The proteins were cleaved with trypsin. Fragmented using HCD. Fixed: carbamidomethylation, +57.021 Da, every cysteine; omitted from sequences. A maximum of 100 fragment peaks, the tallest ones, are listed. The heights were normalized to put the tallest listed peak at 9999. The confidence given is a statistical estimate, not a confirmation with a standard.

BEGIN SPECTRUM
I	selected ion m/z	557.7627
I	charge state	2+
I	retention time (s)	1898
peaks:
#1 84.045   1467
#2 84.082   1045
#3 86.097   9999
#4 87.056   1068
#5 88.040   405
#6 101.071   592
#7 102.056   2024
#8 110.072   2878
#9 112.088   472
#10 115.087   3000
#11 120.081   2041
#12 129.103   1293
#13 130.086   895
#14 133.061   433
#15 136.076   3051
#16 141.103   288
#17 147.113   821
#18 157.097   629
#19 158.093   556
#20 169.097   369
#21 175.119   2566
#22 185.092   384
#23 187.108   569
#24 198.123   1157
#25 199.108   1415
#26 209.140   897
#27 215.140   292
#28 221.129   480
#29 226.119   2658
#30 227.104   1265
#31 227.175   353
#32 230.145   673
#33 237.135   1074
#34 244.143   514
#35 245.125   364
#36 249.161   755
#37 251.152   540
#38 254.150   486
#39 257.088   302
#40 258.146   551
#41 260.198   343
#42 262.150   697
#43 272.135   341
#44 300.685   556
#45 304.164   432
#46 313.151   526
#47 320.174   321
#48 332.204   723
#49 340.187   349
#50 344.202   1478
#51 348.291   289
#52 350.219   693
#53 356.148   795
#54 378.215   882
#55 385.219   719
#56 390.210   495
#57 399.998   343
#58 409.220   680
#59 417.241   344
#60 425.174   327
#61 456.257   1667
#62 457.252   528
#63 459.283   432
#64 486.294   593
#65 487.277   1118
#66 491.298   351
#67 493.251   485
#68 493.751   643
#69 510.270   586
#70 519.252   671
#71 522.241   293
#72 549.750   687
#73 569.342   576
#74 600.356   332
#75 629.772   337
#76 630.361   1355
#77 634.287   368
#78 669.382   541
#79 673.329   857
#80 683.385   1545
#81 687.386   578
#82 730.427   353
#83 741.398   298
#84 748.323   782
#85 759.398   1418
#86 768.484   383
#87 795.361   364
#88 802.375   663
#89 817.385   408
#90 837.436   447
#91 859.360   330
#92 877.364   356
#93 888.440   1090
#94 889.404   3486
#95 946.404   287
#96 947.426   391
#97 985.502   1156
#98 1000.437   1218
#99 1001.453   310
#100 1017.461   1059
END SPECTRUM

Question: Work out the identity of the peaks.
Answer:
84.045  E-18 immonium
101.071  Q immonium
102.056  E immonium
112.088  R-17 immonium
120.081  F immonium
136.076  Y immonium
158.093  y1-17
175.119  y1
198.123  a2
226.119  b2
244.143  y2-18
245.125  y2-17
262.150  y2
313.151  b3
409.220  y3
510.270  y4
673.329  y5
802.375  y6
889.404  y7
1000.437  y8-17
1017.461  y8

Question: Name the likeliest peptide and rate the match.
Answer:
1. PQSEYTFSR | 0.99

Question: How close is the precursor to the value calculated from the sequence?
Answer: Compared with the calculated m/z (557.7618), the error amounts to +1.6 ppm.

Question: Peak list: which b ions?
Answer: b2 and b3.

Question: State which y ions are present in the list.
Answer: y1, y2, y3, y4, y5, y6, y7 and y8.

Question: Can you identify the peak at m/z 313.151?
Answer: You are looking at b3 at m/z 313.151, which corresponds to the first 3 residues (PQS), charge 1+.